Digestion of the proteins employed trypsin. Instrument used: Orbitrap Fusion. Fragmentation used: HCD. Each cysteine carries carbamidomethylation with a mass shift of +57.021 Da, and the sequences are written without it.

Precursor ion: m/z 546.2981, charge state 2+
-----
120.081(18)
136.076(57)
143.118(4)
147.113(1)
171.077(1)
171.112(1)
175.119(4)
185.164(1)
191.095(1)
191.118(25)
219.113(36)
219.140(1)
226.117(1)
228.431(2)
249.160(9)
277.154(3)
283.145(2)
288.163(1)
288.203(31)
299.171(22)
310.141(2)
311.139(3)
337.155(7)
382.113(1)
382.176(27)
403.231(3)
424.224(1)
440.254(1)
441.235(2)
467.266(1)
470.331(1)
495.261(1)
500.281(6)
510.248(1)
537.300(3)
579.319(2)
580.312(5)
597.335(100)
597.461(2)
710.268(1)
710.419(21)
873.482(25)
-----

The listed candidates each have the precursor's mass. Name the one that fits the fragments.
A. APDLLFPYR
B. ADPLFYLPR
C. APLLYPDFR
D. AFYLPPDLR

Final answer: D, AFYLPPDLR. Matching b and y ions: 1 for A, 1 for B, 1 for C and 11 for D.

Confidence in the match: firm, 99%
What each peak is: y5 (597.335), imm. Y (136.076), b2 (219.113), y2 (288.203), b3 (382.176), y7 (873.482), a2 (191.118), y5^2+ (299.171), y6 (710.419), imm. F (120.081), internal YL-CO (249.160), y4 (500.281), y5-NH3 (580.312), y1 (175.119), y3 (403.231), internal FY (311.139), internal YL (277.154), y5-H2O (579.319), internal FY-CO (283.145), internal PPD (310.141), internal FYL (424.224), b4 (495.261), a4 (467.266)